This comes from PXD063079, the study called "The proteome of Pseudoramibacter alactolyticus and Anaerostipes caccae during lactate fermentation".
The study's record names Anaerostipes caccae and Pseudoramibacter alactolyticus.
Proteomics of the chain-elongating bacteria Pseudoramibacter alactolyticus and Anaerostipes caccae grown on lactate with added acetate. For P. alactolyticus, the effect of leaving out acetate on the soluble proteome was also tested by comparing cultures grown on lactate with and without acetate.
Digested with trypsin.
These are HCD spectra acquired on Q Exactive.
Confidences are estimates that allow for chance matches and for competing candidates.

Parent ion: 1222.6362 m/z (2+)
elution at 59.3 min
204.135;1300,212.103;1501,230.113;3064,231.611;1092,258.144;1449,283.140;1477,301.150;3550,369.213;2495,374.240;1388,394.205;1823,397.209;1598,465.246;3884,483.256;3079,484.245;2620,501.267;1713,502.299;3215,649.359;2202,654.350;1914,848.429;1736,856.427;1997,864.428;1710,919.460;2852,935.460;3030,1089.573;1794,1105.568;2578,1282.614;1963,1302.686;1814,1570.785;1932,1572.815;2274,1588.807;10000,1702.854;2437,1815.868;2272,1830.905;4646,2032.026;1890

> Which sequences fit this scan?
QTAISIGANPSWLAVANTM[+15.9949]GAGIGK
Posterior probability: 0.99
Competing matches: none close

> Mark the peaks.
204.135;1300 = y2,212.103;1501 = b2-H2O,230.113;3064 = b2,231.611;1092 = unassigned,258.144;1449 = int. SIG,283.140;1477 = b3-H2O,301.150;3550 = b3,369.213;2495 = unassigned,374.240;1388 = y4,394.205;1823 = unassigned,397.209;1598 = b4-NH3,465.246;3884 = unassigned,483.256;3079 = b5-H2O,484.245;2620 = b5-NH3,501.267;1713 = b5,502.299;3215 = y6,649.359;2202 = unassigned,654.350;1914 = b7-NH3,848.429;1736 = unassigned,856.427;1997 = unassigned,864.428;1710 = y9,919.460;2852 = unassigned,935.460;3030 = y10,1089.573;1794 = unassigned,1105.568;2578 = y12,1282.614;1963 = unassigned,1302.686;1814 = unassigned,1570.785;1932 = y16-H2O,1572.815;2274 = unassigned,1588.807;10000 = y16,1702.854;2437 = y17,1815.868;2272 = unassigned,1830.905;4646 = y19,2032.026;1890 = unassigned